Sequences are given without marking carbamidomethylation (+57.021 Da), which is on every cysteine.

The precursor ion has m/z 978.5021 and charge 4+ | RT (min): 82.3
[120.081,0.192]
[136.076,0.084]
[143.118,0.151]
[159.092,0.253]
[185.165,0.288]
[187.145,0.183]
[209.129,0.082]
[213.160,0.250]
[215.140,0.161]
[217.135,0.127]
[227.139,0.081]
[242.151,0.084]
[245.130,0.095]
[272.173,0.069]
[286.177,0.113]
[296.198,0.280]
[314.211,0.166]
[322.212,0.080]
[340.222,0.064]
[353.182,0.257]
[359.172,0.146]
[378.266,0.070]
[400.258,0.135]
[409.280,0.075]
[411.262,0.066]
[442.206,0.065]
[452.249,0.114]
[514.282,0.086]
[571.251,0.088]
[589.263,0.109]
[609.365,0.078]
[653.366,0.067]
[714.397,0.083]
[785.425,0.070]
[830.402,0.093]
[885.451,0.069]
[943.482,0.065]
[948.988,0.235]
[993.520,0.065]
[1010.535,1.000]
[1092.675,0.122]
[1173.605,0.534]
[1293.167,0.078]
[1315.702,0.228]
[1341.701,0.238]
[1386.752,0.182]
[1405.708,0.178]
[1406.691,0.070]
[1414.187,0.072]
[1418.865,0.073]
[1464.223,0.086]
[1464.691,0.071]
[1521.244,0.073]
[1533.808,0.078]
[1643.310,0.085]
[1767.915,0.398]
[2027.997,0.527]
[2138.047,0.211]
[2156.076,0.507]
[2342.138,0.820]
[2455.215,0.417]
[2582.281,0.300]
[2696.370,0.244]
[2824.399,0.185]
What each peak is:
ion	m/z
y2	272.17
y7	714.40
y8	785.43
y10	1010.54
y11	1173.61
y12	1315.70
y13	1386.75
y14	1533.81
y16	1767.92
y17^2	948.99
y18	2028.00
y19	2156.08
y20	2342.14
y21	2455.22
y23	2696.37
b2	213.16
b3	314.21
y10-17	993.52
y19-18	2138.05
b3-18	296.20
b4-18	409.28
b6-18	609.37
a2	185.17
int. TI-28	187.15
int. TI	215.14
int. PF-28	217.14
int. LQ	242.15
int. PF	245.13
int. TIA	286.18
int. PFN	359.17
int. PFNTE	589.26
imm. F	120.08
imm. Y	136.08
imm. W	159.09
Interpretation: IVTIAEPFNTELQLWQMESFFAK[+14.0157]YPQAGAGEKPR
Assignment confidence: probable, 90%
Modified residues: methylation on K23 | Precursor error: +0.7 ppm | Bonds covered: 17 of 33 | Protein match: Glutamyl aminopeptidase (ENPEP, Q07075) | Residues: 892-925 | Species: Homo sapiens | Residues whose order the peaks leave open: I1-V2, I4-E11, L12-Q13, S19-F20, P25-Q26, G28-K32, P33-R34

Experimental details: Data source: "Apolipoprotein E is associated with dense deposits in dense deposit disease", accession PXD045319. The biological material was derived from Homo sapiens. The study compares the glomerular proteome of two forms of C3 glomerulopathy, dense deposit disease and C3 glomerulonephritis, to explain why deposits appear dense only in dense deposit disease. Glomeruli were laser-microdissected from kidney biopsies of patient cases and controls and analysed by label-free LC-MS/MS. Experimental condition: material: laser-microdissected glomeruli (FFPE kidney biopsy). Enzyme used for proteolysis: trypsin.